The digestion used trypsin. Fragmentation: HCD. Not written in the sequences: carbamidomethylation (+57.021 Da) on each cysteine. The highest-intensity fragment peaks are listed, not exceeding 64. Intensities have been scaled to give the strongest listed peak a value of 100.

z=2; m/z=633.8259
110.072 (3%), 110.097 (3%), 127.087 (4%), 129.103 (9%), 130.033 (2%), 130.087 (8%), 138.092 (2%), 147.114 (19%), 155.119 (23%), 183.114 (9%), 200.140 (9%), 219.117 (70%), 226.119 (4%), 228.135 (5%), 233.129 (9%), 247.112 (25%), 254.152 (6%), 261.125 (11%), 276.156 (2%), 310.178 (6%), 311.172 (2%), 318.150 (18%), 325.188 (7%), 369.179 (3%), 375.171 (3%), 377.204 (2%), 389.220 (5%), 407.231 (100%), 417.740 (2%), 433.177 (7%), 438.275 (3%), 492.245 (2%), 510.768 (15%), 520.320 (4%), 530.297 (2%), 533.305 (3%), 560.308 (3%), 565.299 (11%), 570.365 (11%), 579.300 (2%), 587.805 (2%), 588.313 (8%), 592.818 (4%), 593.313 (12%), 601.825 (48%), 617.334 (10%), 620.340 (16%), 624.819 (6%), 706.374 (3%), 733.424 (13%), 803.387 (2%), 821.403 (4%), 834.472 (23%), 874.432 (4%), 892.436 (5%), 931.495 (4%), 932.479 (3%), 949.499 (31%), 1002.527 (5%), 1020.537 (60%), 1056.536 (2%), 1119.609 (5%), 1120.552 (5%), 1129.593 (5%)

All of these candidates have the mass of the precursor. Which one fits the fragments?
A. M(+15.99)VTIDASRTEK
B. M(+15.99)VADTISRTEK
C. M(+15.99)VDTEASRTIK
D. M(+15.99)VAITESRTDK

Selected: B, M(+15.99)VADTISRTEK.

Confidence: 0.99
Fragment ions:
147.114	y1
276.156	y2
377.204	y3
533.305	y4
620.340	y5
733.424	y6
834.472	y7
417.740	y7 2+
949.499	y8
1020.537	y9
510.768	y9 2+
1119.609	y10
560.308	y10 2+
247.112	b2
318.150	b3
433.177	b4
129.103	y1-H2O
130.087	y1-NH3
931.495	y8-H2O
932.479	y8-NH3
1002.527	y9-H2O
183.114	b2-CH4SO
254.152	b3-CH4SO
369.179	b4-CH4SO
1056.536	b10-CH4SO
219.117	a2
601.825	prec-CH4SO 2+
624.819	prec-H2O 2+